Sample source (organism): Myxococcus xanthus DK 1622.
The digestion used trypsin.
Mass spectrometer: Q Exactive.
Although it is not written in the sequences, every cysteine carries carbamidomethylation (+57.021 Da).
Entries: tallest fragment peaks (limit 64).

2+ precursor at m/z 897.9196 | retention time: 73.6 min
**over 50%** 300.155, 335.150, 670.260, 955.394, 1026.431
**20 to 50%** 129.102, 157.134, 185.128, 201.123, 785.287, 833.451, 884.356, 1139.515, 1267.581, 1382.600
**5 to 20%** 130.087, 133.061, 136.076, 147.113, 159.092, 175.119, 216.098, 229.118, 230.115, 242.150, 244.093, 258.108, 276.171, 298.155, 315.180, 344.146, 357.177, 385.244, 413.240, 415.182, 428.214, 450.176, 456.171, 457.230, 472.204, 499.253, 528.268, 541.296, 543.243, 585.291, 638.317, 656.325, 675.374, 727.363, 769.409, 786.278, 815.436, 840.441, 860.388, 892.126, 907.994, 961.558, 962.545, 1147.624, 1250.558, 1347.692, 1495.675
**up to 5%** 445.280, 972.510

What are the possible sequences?
ALDIN(+0.98)QLAAVDGYDCR (0.99)

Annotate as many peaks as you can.
136.076 -> imm(Y), 157.134 -> a2, 175.119 -> y1, 185.128 -> b2, 201.123 -> internal-LD-CO, 216.098 -> internal-N(+0.98)Q-CO, 229.118 -> internal-LD, 242.150 -> internal-QL, 244.093 -> internal-N(+0.98)Q, 300.155 -> b3, 335.150 -> y2, 344.146 -> internal-DIN(+0.98), 357.177 -> internal-IN(+0.98)Q, 385.244 -> a4, 413.240 -> b4, 428.214 -> internal-N(+0.98)QLA, 450.176 -> y3, 457.230 -> internal-LDIN(+0.98), 472.204 -> internal-DIN(+0.98)Q, 528.268 -> b5, 638.317 -> b6-H2O, 656.325 -> b6, 670.260 -> y5, 769.409 -> b7, 785.287 -> y6, 840.441 -> b8, 884.356 -> y7, 955.394 -> y8, 1026.431 -> y9, 1139.515 -> y10, 1267.581 -> y11, 1382.600 -> y12, 1495.675 -> y13

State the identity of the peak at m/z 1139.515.
It is y10 at m/z 1139.515: the last 10 residues (LAAVDGYDCR), charge 1+.